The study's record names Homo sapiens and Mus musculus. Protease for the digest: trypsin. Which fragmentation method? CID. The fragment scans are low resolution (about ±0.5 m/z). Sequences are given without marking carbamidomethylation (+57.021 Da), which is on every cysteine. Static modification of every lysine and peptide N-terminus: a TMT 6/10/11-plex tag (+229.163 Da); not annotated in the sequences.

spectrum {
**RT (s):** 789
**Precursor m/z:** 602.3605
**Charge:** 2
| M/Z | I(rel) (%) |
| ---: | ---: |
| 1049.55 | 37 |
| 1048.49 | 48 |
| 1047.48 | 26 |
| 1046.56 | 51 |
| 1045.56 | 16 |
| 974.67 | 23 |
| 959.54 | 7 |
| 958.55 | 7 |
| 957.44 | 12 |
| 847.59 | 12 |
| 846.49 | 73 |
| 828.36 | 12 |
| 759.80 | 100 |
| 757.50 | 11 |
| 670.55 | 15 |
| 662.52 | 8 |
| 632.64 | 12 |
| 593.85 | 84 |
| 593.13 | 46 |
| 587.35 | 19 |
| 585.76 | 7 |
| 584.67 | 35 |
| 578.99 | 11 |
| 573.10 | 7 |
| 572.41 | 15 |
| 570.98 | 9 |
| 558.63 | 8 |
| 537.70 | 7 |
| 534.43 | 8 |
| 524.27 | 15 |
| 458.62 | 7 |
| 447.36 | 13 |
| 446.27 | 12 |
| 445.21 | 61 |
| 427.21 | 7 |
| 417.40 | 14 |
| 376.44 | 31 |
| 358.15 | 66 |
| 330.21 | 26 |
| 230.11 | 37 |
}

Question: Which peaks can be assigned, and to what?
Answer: y1+ 376.44 | y2+ 447.36 | y3+ 534.43 | y4+ 662.52 | y5+ 759.80 | y6+ 846.49 | b1+ 358.15 | b2+ 445.21 | b4+ 670.55 | b5+ 757.50 | b6+ 828.36 | b2-H2O+ 427.21 | b3-H2O+ 524.27 | a1+ 330.21 | a2+ 417.40 | parent-H2O++ 593.85 | b2+ 13C 446.27 | y6+ 13C 847.59

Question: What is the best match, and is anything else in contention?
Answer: {"QSPQSAK": "99%"}

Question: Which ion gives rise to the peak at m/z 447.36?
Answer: The peak at m/z 447.36 is y2+: the last 2 residues (AK), charge 1+.

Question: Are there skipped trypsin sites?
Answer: None were missed.

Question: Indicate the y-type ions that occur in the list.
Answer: y1, y2, y3, y4, y5 and y6.

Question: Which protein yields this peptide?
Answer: V-set and transmembrane domain-containing protein 2A (Vstm2a, A0A140LHB6, Mus musculus), residues 189 to 195.